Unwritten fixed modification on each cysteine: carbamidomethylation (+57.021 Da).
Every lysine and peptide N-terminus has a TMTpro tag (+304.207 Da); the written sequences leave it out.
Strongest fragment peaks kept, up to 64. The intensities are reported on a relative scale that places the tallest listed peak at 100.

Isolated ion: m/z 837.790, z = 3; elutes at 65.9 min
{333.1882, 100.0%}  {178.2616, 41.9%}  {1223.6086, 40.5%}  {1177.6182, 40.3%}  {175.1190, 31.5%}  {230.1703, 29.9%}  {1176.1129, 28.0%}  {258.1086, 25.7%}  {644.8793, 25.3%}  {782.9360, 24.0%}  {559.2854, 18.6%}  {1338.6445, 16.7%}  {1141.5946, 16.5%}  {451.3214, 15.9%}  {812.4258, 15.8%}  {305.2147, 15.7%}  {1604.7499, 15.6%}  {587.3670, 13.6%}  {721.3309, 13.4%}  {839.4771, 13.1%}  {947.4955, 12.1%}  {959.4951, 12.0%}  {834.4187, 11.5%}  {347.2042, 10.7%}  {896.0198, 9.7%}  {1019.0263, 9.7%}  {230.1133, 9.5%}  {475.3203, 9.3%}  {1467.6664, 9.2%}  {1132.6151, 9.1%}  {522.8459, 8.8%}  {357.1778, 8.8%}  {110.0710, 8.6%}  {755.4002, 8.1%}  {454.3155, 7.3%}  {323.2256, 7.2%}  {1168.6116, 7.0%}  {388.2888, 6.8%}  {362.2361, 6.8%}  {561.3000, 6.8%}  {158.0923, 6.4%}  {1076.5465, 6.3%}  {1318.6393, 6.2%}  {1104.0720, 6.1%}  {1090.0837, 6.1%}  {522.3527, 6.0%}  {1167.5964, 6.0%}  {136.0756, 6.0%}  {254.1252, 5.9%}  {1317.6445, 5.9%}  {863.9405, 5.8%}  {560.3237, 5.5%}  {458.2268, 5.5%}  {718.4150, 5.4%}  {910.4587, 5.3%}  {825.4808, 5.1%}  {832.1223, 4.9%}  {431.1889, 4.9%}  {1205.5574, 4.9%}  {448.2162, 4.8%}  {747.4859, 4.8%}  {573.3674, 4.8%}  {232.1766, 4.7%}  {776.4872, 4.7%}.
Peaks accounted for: y1 at 175.12; y3 at 333.19; y4 at 448.22; y5 at 561.30; y6 at 721.33; y7 at 834.42; y8 at 947.50; y9 at 1076.55; y10 at 1223.61; y11 at 1338.64; y13 at 1604.75; y14(2+) at 1019.03; b1 at 362.24; b2 at 475.32; b3(2+) at 454.32; b4(2+) at 522.85; b5(2+) at 587.37; b6(2+) at 644.88; b7(2+) at 718.42; b8(2+) at 782.94; b9(2+) at 839.48; b10(2+) at 896.02; b13(2+) at 1090.08; y1-NH3 at 158.09; y4-NH3 at 431.19; parent-NH3(3+) at 832.12; H immonium at 110.07; intact tag at 305.21
Interpretation: GLKHEDFELLCLDGTR 0.99
Formula: C98[13C]14H181N25[15N]4O33S
Calculated monoisotopic mass: 2510.3448 Da
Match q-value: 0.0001
Taxon: Mus musculus
Precursor neutral mass: 2510.348 Da

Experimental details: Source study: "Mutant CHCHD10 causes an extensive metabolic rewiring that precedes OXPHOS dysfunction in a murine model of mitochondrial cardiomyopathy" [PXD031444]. The biological source of the sample is Mus musculus. The sample: material: heart. Protease used: trypsin. MS instrument: Orbitrap Fusion Lumos | fragmentation: HCD.